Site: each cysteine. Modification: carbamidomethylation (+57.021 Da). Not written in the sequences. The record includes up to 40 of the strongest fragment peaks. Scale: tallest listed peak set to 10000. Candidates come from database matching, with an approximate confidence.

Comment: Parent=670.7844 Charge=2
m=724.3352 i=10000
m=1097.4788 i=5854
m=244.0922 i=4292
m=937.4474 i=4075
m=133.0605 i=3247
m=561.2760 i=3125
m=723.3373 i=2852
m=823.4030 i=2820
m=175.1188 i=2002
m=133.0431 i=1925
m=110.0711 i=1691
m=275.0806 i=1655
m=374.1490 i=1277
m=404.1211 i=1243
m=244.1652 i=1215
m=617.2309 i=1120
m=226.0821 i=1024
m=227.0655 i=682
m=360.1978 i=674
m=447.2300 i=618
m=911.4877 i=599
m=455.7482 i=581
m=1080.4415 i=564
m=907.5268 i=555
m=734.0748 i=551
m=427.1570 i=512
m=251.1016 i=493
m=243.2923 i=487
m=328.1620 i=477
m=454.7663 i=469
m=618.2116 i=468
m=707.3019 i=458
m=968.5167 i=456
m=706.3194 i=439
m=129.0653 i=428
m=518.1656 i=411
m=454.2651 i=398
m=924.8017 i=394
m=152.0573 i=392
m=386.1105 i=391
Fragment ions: 175.1188 -> y1, 360.1978 -> y3, 447.2300 -> y4, 561.2760 -> y5, 724.3352 -> y6, 823.4030 -> y7, 937.4474 -> y8, 1097.4788 -> y9, 244.0922 -> b2, 404.1211 -> b3, 518.1656 -> b4, 617.2309 -> b5, 706.3194 -> y6-18, 707.3019 -> y6-17, 1080.4415 -> y9-17, 226.0821 -> b2-18, 227.0655 -> b2-17, 386.1105 -> b3-18, 275.0806 -> int. CN, 374.1490 -> int. CNV, 133.0431 -> imm. C(cam)
ID: DQCNVYNSGQR - 0.99
Modified residues: only the fixed ones | Molecular formula: C52H81N19O21S | Monoisotopic mass: 1339.5575 Da | Precursor mass error: -2.4 ppm | Intensity explained: 73% | Cleavages seen: 8 of 10 | From protein: Heterogeneous nuclear ribonucleoprotein U-like protein 2 (HNRNPUL2, Q1KMD3) | Precursor neutral mass: 1339.554 Da | Residues the ladder does not order: D1-Q2, G9-Q10

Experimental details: The biological material was derived from Homo sapiens. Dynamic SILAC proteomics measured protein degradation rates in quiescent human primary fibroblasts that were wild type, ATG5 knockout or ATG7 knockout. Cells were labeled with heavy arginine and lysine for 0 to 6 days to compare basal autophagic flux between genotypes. Recorded for this sample: strain: HCA2-hTert; material: primary fibroblasts; genotype: wild type; treatment: heavy SILAC labeling (13C6 Arg, 13C6 Lys); time: 4 days of labeling; medium: SILAC MEM with 15% dialyzed FBS; setting: confluent quiescent culture; fraction: 3. The fragmentation method was HCD.